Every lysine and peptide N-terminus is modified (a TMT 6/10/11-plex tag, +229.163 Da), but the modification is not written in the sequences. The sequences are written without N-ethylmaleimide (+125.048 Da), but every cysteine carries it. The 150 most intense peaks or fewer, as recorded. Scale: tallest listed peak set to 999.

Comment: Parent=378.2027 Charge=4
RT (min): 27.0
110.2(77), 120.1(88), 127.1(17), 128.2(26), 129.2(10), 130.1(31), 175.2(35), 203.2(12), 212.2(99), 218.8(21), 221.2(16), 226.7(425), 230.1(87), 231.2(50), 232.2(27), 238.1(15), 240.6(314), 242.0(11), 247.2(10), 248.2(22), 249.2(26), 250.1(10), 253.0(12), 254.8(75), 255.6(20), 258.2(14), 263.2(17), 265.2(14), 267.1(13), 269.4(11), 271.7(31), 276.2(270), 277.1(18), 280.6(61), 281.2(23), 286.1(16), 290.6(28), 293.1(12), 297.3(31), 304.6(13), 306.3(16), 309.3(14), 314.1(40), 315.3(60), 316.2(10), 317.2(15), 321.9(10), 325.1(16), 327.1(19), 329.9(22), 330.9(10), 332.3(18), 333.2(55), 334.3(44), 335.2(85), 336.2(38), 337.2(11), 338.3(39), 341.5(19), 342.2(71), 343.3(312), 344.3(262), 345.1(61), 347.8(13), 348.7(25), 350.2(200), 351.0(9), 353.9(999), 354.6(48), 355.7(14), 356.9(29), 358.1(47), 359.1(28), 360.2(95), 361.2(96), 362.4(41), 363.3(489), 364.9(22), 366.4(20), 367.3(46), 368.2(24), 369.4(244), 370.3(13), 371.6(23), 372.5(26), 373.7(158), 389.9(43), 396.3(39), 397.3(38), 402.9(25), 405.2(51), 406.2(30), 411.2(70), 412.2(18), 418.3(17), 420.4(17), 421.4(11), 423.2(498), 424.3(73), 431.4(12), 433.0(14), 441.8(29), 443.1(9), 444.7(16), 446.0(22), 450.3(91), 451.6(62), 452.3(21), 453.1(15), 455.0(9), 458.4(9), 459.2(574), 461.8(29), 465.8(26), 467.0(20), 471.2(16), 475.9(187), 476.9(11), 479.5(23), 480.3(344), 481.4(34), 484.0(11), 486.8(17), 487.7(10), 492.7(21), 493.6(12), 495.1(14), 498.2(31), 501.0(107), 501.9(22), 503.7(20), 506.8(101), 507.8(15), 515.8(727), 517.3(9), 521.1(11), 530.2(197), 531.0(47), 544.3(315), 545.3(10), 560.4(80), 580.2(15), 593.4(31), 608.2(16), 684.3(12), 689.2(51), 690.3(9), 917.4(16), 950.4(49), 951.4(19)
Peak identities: H immonium at 110.2, F immonium at 120.1, y1 at 175.2, y3 2+ at 212.2, b2 2+ at 240.6, y2 at 276.2, a1 at 315.3, b1 at 343.3, b6 3+ at 363.3, precursor-H2O 4+ at 373.7, y3-H2O at 405.2, y3 at 423.2, y3 iso1 at 424.3, y6-H2O 2+ at 450.3, a2 at 452.3, y6 2+ at 459.2, b5 2+ at 475.9, b2 at 480.3, b2 iso1 at 481.4, y7-H2O 2+ at 506.8, y7 2+ at 515.8, b6 2+ at 544.3, y4 at 560.4, b3 at 593.4, y5 at 689.2, y5 iso1 at 690.3, b5 at 950.4, b5 iso1 at 951.4
Suggested sequence: LHICEHFTR [0.99]
PTMs: only the fixed ones
Formula: C65[13C]4H105N18[15N]O17S
Calculated monoisotopic mass: 1508.7761 Da
Matched intensity: 49%
Taxon: Mus musculus
Neutral mass: 1508.782 Da

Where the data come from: The sample is from Mus musculus. The peptides come from proteins digested with trypsin. The fragmentation method was CID, and the measurements were made on LTQ Orbitrap Velos. MS2 resolution: low (0.5 m/z tolerance).